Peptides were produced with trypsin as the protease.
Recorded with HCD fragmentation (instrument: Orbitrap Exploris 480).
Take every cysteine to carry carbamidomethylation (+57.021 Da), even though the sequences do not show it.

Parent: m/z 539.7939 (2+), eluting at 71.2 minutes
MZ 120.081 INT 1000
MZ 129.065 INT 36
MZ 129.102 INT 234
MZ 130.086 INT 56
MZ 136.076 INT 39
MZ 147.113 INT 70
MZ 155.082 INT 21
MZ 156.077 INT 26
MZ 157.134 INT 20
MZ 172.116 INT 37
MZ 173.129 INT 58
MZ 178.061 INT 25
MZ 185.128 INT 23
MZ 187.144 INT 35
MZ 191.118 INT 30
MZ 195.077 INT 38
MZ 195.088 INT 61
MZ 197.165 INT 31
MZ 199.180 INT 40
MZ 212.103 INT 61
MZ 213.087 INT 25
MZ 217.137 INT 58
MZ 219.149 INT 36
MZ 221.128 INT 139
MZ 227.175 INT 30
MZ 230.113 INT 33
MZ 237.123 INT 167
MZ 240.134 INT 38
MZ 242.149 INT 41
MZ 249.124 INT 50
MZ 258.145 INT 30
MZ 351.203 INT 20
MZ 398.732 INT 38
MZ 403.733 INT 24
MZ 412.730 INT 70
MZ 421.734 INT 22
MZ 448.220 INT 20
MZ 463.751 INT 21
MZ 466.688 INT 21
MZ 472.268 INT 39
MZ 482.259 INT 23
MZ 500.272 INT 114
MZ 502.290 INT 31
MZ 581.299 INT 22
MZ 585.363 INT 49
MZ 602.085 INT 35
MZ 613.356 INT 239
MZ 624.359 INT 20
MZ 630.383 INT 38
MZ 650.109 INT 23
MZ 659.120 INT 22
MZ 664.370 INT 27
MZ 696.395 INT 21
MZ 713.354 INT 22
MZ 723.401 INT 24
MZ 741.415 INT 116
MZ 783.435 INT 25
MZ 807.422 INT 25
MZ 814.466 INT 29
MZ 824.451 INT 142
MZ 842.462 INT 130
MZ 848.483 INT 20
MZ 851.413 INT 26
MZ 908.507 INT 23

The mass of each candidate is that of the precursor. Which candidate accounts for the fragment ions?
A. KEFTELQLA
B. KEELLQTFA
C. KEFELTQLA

The peptide is KEELLQTFA (B). The matched b and y ions number 1 for A, 7 for B and 1 for C.

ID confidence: 98%
Ion assignments: 237.123 (y2 +FA), 258.145 (b2 +KE), 500.272 (b4 +EL), 613.356 (b5 +L), 741.415 (b6 +Q), 842.462 (b7 +T), 421.734 (b7^2), 448.220 (y4-H2O), 240.134 (b2-H2O), 482.259 (b4-H2O), 723.401 (b6-H2O), 824.451 (b7-H2O), 412.730 (b7-H2O^2), 585.363 (a5), 814.466 (a7), 199.180 (int LL-CO), 212.103 (int QT-H2O), 221.128 (int TF-CO), 227.175 (int LL), 230.113 (int QT), 242.149 (int LQ), 249.124 (int TF), 120.081 (Imm-F)